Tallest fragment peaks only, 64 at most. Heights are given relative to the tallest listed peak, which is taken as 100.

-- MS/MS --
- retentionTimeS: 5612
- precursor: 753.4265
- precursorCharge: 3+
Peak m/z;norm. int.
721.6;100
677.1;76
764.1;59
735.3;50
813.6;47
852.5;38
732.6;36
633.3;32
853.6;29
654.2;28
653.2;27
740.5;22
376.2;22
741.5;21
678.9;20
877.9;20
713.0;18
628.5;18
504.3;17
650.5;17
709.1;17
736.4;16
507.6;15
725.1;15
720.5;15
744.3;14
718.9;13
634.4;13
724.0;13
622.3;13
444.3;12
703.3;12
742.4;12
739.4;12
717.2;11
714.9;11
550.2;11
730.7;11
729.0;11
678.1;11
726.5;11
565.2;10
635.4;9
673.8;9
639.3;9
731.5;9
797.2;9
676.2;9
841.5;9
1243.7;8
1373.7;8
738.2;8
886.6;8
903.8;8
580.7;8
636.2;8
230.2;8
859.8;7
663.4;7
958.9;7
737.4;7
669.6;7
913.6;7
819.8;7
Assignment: (+229.16)-LNEQASEEILK(+42.01)VEQK(+229.16)
Confidence: 0.99
Modifications: a TMT 6/10/11-plex tag on the N-terminus, acetylation on K11 and a TMT 6/10/11-plex tag on K15
Chemical formula: C93[13C]8H170N22[15N]2O33
Matched intensity: 26%
Bond coverage: 8 of 14
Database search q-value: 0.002
Protein: Protein SET (SET, Q01105)
Protein's organism: Homo sapiens
Measured neutral mass: 2257.258 Da
Peak labels:
- 376.2: y1
- 504.3: y2
- 565.2: y7++
- 622.3: b9++
- 633.3: y3
- 634.4: y3 isotope
- 678.9: b10++
- 732.6: y4
- 764.1: b11++
- 813.6: b12++
- 877.9: b13++
- 958.9: y14++
- 1243.7: b9

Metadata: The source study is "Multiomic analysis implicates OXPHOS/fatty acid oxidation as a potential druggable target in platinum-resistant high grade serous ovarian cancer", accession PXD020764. Material from Homo sapiens was analysed. Recorded for this sample: material: cells; health: high grade serous ovarian cancer; extract: acetyl-lysine peptide enrichment (acetylome); multiplexed conditions: cell line pairs (platinum-sensitive and resistant), carboplatin 8 h, 24 h or vehicle, plus bridge channel. Cleavage enzyme: trypsin. Fragmentation was carried out by CID, with Orbitrap Fusion as the instrument. Low-resolution MS/MS; allow 0.5 m/z on fragment masses.